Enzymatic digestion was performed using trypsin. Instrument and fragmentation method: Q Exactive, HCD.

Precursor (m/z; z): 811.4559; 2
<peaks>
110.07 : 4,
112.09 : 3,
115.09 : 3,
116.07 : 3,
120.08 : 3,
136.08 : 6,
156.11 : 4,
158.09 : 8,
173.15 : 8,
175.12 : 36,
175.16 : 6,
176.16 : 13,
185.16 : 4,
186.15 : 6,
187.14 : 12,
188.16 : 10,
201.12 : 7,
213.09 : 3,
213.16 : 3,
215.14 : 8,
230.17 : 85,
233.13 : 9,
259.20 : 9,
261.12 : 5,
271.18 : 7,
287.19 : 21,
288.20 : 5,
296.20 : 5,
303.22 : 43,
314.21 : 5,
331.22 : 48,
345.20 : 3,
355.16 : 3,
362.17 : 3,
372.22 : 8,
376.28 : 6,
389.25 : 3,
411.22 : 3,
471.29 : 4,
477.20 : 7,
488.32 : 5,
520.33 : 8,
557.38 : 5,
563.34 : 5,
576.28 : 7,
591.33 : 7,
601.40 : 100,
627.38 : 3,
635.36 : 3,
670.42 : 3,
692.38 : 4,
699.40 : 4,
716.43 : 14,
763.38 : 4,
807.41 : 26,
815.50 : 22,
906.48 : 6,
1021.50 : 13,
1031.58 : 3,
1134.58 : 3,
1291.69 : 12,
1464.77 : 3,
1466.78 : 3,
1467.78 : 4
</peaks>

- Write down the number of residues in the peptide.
  12 residues in total.

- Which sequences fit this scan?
  (+229.16)-TPYTDVN(+0.98)IVTIR
Certainty: almost certain, 99%

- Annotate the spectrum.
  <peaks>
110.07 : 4 unknown,
112.09 : 3 imm(R-17),
115.09 : 3 unknown,
116.07 : 3 unknown,
120.08 : 3 unknown,
136.08 : 6 imm(Y),
156.11 : 4 unknown,
158.09 : 8 y1-17,
173.15 : 8 unknown,
175.12 : 36 y1,
175.16 : 6 unknown,
176.16 : 13 unknown,
185.16 : 4 IV-28 internal,
186.15 : 6 unknown,
187.14 : 12 TI-28 internal,
188.16 : 10 unknown,
201.12 : 7 VT internal,
213.09 : 3 unknown,
213.16 : 3 IV internal,
215.14 : 8 TI internal,
230.17 : 85 intact tag,
233.13 : 9 PY-28 internal,
259.20 : 9 unknown,
261.12 : 5 PY internal,
271.18 : 7 y2-17,
287.19 : 21 unknown,
288.20 : 5 y2,
296.20 : 5 IVT-18 internal,
303.22 : 43 a1,
314.21 : 5 IVT internal,
331.22 : 48 b1,
345.20 : 3 unknown,
355.16 : 3 unknown,
362.17 : 3 PYT internal,
372.22 : 8 y3-17,
376.28 : 6 unknown,
389.25 : 3 y3,
411.22 : 3 unknown,
471.29 : 4 y4-17,
477.20 : 7 PYTD internal,
488.32 : 5 y4,
520.33 : 8 unknown,
557.38 : 5 unknown,
563.34 : 5 a3,
576.28 : 7 unknown,
591.33 : 7 b3,
601.40 : 100 y5,
627.38 : 3 unknown,
635.36 : 3 unknown,
670.42 : 3 unknown,
692.38 : 4 b4,
699.40 : 4 y6-17,
716.43 : 14 y6,
763.38 : 4 unknown,
807.41 : 26 b5,
815.50 : 22 y7,
906.48 : 6 b6,
1021.50 : 13 b7,
1031.58 : 3 y9,
1134.58 : 3 b8,
1291.69 : 12 y11,
1464.77 : 3 unknown,
1466.78 : 3 unknown,
1467.78 : 4 unknown
</peaks>

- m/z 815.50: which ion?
  m/z 815.50 is due to y7, that is, the last 7 residues (VNIVTIR), charge 1+.

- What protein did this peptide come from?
  Isocitrate dehydrogenase [NAD] subunit alpha, mitochondrial (Idh3a, Q9D6R2), residues 135 to 146.

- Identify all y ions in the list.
  y1, y2, y3, y4, y5, y6, y7, y9 and y11.